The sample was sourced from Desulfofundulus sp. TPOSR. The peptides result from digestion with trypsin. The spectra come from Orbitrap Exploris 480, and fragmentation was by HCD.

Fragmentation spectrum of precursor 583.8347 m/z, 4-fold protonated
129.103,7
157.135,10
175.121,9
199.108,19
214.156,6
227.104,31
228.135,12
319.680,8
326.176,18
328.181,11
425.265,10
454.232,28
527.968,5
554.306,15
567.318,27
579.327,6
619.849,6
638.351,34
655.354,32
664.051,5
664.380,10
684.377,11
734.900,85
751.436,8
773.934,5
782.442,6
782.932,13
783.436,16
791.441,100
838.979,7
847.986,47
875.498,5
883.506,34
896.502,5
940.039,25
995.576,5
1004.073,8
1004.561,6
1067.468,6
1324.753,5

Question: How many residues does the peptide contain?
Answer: The peptide has 20 residues.

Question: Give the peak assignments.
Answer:
* 175.121 = y1
* 425.265 = y3
* 554.306 = y4
* 655.354 = y5
* 328.181 = y5^2
* 619.849 = y10^2
* 684.377 = y11^2
* 734.900 = y12^2
* 791.441 = y13^2
* 527.968 = y13^3
* 847.986 = y14^2
* 883.506 = y15^2
* 940.039 = y16^2
* 1004.073 = y17^2
* 227.104 = b2
* 326.176 = b3
* 454.232 = b4
* 567.318 = b5
* 638.351 = b6
* 751.436 = b7
* 782.932 = b14^2
* 782.442 = y13-H2O^2
* 838.979 = y14-H2O^2
* 995.576 = y17-NH3^2
* 773.934 = b14-H2O^2
* 199.108 = a2
* 579.327 = precursor-H2O^4
* 228.135 = int(VQ)
* 783.436 = b14^2 iso1

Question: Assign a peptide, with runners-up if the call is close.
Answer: PEVQIAILTERINSLTEHLR
Assignment confidence: 99%

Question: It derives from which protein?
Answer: Small ribosomal subunit protein uS15 (rpsO, A0A6N7IQZ4, Desulfofundulus thermobenzoicus), residues 25 to 44.

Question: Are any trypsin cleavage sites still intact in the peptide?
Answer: It contains 1, located after R11.

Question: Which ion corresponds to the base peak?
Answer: That's y13^2 at m/z 791.441, in other words the last 13 residues (LTERINSLTEHLR), charge 2+.

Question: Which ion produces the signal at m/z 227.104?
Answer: It is b2 at m/z 227.104: the first 2 residues (PE), charge 1+.